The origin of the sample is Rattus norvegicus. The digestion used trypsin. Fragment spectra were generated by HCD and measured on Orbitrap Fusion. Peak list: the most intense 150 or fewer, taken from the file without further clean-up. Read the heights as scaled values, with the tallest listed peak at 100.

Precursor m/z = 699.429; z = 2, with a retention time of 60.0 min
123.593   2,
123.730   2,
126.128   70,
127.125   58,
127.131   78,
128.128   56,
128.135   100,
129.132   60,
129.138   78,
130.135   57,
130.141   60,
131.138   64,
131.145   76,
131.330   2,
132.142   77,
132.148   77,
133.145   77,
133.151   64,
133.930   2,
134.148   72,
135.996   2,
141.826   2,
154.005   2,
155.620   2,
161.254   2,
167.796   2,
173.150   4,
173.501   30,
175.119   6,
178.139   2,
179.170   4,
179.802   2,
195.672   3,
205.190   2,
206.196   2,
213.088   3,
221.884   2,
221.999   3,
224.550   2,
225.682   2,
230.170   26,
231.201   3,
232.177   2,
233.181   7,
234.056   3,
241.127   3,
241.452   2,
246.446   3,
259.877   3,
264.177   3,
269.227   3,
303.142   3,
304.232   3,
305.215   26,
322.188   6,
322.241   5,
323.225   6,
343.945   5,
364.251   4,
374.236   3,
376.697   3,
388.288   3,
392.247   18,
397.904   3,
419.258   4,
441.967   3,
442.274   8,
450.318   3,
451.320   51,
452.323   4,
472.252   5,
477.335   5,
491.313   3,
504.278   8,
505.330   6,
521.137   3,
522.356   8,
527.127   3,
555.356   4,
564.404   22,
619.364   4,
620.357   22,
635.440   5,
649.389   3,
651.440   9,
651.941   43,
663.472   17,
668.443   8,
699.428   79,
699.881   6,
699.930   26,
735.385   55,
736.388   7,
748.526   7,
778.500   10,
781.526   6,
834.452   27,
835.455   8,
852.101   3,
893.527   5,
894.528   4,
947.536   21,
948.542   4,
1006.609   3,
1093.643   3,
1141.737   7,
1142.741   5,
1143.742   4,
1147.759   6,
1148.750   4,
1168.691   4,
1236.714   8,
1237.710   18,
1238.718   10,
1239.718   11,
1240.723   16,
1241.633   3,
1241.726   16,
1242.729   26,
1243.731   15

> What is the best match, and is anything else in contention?
(+304.21)-SIDDVIK(+304.21) (very strong)

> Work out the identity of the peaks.
128.14 -> reporter, 699.43 -> parent++, 129.14 -> reporter, 127.13 -> reporter, 133.15 -> reporter, 132.15 -> reporter, 132.14 -> reporter, 131.15 -> reporter, 134.15 -> reporter, 126.13 -> reporter, 131.14 -> reporter, 133.15 -> reporter, 130.14 -> reporter, 129.13 -> reporter, 127.13 -> reporter, 130.14 -> reporter, 128.13 -> reporter, 735.39 -> b4, 451.32 -> y1, 834.45 -> b5, 305.22 -> whole tag, 699.93 -> parent++ isotope, 620.36 -> b3, 564.40 -> y2, 947.54 -> b6, 392.25 -> b1, 663.47 -> y3, 778.50 -> y4, 835.46 -> b5 isotope, 736.39 -> b4 isotope, 505.33 -> b2, 477.34 -> a2, 893.53 -> y5, 452.32 -> y1 isotope, 948.54 -> b6 isotope, 894.53 -> y5 isotope, 364.25 -> a1, 1006.61 -> y6